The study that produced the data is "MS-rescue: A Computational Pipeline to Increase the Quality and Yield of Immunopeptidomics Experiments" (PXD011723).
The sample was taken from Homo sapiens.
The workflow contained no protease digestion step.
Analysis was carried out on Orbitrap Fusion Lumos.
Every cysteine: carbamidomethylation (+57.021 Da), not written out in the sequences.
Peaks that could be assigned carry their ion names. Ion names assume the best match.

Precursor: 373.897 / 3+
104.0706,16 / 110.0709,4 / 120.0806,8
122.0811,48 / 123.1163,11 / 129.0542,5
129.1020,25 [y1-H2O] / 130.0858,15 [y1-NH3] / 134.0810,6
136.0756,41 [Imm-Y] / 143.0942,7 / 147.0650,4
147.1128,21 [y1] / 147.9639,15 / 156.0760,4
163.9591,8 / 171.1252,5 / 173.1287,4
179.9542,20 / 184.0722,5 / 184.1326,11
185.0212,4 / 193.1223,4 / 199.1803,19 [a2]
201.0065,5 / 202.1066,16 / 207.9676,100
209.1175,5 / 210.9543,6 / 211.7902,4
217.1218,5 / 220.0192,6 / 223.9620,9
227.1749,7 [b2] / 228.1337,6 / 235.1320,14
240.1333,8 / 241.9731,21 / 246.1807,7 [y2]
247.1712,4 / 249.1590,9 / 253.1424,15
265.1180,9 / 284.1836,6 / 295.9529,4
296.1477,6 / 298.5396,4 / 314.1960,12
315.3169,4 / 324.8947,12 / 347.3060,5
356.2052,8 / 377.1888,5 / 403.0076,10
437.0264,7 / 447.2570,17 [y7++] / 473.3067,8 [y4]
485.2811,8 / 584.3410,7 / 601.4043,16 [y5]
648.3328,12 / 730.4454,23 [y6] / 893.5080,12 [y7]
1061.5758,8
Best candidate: LLYEKNLVK
ID confidence: confident
Formula: C53H90N12O14; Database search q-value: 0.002; From protein: Beta-galactoside alpha-2,6-sialyltransferase 1 (ST6GAL1, P15907); Observed mass: 1118.669 Da